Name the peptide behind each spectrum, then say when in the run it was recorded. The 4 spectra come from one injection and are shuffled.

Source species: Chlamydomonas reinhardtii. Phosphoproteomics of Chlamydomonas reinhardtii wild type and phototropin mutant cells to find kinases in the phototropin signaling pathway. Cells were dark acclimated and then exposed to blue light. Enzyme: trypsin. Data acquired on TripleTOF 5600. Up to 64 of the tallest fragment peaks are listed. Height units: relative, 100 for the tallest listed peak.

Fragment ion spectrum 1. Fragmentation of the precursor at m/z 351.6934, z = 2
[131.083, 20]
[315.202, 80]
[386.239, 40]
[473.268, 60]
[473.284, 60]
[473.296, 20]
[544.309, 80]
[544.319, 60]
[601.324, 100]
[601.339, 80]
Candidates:
1) TGASAPAK: almost certain, 99%
Peak assignments:
- a2, 131.083
- y3, 315.202
- y4, 386.239
- y5, 473.268
- y6, 544.309
- y7, 601.324
Recorded at 10.2 min

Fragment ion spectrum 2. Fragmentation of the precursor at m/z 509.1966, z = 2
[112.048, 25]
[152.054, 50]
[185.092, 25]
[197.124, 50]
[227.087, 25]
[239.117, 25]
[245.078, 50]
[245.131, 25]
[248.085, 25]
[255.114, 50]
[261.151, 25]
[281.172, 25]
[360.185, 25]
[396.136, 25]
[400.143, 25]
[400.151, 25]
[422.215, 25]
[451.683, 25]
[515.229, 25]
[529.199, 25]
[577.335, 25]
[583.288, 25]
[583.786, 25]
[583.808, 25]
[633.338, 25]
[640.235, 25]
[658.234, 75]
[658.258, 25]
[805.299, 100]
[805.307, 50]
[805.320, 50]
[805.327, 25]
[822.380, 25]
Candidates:
1) DPFEEHED: almost certain, 99%
Peak assignments:
- a2, 185.092
- y2-H2O, 245.078
- y3, 400.143
- y7(2+), 451.683
- y4, 529.199
- y5, 658.234
- y6, 805.299
Recorded at 42.7 min

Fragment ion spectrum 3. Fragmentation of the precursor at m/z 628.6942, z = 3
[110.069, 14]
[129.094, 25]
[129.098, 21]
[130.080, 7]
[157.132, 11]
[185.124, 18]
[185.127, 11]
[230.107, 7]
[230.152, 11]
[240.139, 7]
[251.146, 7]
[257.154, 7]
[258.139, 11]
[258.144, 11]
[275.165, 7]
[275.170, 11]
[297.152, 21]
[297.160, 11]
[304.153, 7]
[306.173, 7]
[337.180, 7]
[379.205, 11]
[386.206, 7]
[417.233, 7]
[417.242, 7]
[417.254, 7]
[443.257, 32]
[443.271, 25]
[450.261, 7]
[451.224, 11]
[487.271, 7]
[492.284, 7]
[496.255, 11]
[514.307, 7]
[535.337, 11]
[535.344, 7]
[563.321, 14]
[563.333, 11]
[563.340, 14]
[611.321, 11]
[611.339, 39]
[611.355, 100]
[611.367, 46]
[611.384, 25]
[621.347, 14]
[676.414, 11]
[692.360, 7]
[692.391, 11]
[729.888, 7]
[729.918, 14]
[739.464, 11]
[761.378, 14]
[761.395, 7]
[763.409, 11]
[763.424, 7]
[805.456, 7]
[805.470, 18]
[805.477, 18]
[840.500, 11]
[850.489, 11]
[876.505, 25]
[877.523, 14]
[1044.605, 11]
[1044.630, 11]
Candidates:
1) LAAGLHLEAPATKPAPAQK: almost certain, 99%
Peak assignments:
- imm(H), 110.069
- a2, 157.132
- b2, 185.127
- y2-NH3, 258.144
- y2, 275.170
- y6(2+), 306.173
- y4, 443.257
- b10(2+), 487.271
- y5, 514.307
- a6, 535.337
- b6, 563.333
- y6, 611.355
- b7, 676.414
- y14(2+), 729.918
- b8, 805.456
- y8, 840.500
- y17(2+), 850.489
- b9, 876.505
Recorded at 52.6 min

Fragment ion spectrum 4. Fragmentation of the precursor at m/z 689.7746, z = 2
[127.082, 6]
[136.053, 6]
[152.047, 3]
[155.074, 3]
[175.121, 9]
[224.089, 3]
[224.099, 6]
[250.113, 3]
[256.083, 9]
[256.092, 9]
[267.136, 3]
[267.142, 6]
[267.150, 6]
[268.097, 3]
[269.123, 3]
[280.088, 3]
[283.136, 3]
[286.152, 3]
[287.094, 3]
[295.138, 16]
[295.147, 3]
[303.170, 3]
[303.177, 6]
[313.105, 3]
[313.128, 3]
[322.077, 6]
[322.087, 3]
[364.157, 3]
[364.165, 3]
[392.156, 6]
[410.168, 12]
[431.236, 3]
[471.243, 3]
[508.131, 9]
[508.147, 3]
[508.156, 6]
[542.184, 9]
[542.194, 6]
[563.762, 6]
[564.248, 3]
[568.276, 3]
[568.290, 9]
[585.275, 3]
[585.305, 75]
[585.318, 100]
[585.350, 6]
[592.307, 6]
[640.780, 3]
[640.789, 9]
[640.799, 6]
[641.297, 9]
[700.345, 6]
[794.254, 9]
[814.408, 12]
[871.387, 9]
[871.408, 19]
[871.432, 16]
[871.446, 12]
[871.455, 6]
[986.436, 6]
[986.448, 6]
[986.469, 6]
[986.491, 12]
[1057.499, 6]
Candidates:
1) GPS(ph)ADGGGDPGQQR: almost certain, 99%
Peak assignments:
- y1, 175.121
- b3-H3PO4, 224.099
- y2-NH3, 286.152
- b4-H3PO4, 295.138
- y2, 303.177
- b3, 322.077
- b5-H3PO4, 410.168
- y3, 431.236
- b5, 508.147
- y5-NH3, 568.290
- y5, 585.305
- precursor-H3PO4(2+), 640.789
- y6, 700.345
- b9, 794.254
- y9, 871.408
- y10, 986.436
Recorded at 32.4 min